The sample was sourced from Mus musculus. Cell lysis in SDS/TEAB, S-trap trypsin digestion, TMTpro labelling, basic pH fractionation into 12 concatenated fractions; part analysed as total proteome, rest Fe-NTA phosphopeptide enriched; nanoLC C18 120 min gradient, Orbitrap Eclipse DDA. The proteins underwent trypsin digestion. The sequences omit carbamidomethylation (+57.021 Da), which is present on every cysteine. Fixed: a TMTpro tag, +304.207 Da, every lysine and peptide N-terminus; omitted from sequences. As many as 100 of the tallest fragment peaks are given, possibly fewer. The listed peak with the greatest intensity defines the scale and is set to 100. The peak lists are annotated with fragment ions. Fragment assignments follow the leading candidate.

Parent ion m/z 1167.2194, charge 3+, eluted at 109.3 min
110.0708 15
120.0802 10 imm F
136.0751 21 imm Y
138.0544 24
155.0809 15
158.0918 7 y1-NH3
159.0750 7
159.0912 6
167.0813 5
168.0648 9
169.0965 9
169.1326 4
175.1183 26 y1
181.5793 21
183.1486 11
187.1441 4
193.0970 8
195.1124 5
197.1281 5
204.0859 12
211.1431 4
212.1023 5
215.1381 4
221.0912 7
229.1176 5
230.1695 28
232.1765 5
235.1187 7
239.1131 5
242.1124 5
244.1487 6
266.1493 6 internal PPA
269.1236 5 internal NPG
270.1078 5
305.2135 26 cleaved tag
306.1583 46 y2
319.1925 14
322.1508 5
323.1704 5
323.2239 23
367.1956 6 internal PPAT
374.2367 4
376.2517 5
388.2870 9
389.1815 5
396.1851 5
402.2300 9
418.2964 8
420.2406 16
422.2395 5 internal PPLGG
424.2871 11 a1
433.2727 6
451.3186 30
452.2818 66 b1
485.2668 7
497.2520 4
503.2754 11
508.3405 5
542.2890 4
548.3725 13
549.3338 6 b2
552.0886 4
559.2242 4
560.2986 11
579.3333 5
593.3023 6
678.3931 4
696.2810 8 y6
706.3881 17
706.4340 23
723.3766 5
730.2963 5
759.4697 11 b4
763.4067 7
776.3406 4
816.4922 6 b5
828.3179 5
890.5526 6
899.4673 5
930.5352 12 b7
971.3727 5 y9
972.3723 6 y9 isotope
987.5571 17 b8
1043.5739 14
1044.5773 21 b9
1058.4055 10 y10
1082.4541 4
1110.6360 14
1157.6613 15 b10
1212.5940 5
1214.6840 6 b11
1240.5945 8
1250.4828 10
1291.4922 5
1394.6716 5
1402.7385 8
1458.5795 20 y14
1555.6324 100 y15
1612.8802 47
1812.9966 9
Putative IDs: {"FPPLGGGGGIGYEANPGVPPATMSGSMMGSDMR": "very high, 99%"}
Precursor mass error: -0.0 ppm; Matched intensity: 41%; Bond coverage: 16 of 32; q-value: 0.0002; Protein match: Splicing factor, proline- and glutamine-rich (Sfpq, Q8VIJ6); Location: 623-655; Taxon: Mus musculus; Neutral mass: 3498.636 Da; Order not shown by the fragments: P3-L4, Y12-V18, P20-M23, G25-M27, M28-D31